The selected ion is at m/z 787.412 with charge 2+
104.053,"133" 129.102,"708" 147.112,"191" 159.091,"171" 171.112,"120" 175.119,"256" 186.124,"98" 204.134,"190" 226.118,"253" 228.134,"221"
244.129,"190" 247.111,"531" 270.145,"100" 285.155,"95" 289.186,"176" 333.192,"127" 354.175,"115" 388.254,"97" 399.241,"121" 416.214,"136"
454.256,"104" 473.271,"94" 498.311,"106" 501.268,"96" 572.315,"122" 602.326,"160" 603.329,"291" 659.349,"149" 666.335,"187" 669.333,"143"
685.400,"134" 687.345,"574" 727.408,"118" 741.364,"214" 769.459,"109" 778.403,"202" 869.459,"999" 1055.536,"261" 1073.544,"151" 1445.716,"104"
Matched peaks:
869.459,y7-H2O
129.102,y1-H2O
687.345,b6
1055.536,y8-H2O
226.118,b2-H2O
778.403,p-H2O 2+
147.112,y1
244.129,b2
204.134,y2
159.091,immonium W
1073.544,y8
659.349,a6
669.333,b6-H2O
416.214,y4
685.400,y6
572.315,y5
1445.716,y12
186.124,y2-H2O
501.268,b5
473.271,a5
Sequence: KDGSLWW[+15.9949]LRPDGK (prob. 0.85); alternatively something unlisted (prob. 0.15)
Modifications: oxidation on W7; Theoretical neutral mass: 1572.8049 Da; Bond coverage: 9 of 12; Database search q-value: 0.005; Measured neutral mass: 1572.809 Da

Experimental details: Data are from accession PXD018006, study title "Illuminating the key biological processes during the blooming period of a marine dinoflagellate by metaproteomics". Derived from Prorocentrum donghaiense. The sample: material: cells (field phytoplankton); setting: coastal sea, dinoflagellate bloom area; extract: tryptic peptides, high-pH reversed-phase fraction. The digest was prepared with trypsin. Mass spectrometer Q Exactive HF, fragmentation HCD.